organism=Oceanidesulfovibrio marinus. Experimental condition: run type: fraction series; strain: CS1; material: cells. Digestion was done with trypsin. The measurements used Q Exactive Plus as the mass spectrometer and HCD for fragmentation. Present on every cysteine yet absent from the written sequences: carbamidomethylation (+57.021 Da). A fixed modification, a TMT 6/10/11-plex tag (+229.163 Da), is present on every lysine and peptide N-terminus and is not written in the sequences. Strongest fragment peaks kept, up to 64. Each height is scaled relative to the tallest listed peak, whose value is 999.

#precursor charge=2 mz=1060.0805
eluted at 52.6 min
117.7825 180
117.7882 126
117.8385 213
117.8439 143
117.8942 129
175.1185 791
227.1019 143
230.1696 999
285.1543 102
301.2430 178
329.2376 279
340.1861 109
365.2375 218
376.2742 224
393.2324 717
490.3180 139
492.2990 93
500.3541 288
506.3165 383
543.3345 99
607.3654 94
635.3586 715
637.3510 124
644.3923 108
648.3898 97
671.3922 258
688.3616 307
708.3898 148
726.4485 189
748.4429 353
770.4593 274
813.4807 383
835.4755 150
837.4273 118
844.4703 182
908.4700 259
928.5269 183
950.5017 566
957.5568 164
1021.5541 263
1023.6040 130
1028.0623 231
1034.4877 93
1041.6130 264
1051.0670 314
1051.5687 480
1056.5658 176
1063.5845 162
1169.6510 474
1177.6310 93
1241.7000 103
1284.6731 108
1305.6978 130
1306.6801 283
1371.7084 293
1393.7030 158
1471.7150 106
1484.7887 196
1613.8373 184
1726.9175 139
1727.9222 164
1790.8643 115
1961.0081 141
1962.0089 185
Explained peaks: 175.1185 [y1], 227.1019 [internal-PE], 230.1696 [tag ion], 340.1861 [internal-PEL], 365.2375 [a1], 393.2324 [b1], 500.3541 [y4], 506.3165 [b2], 607.3654 [a3], 635.3586 [b3], 726.4485 [y6], 748.4429 [b4], 813.4807 [y7], 835.4755 [b5], 950.5017 [b6], 1051.0670 [precursor-H2O^2], 1051.5687 [precursor-NH3^2], 1056.5658 [y9], 1063.5845 [b7], 1169.6510 [y10], 1177.6310 [b8], 1284.6731 [y11], 1306.6801 [b9], 1371.7084 [y12], 1393.7030 [b10], 1484.7887 [y13], 1613.8373 [y14], 1726.9175 [y15], 1727.9222 [y15 M+1]
Likeliest peptide: YLELSDLNESPELLVR
Chance of being right: 0.99
Mods: only the fixed ones | Molecular formula: C92[13C]4H156N21[15N]O31 | Calculated monoisotopic mass: 2118.1411 Da | Error: +2.5 ppm | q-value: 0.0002 | Measured neutral mass: 2118.146 Da | Order taken from the database: P11-E12, L13-V15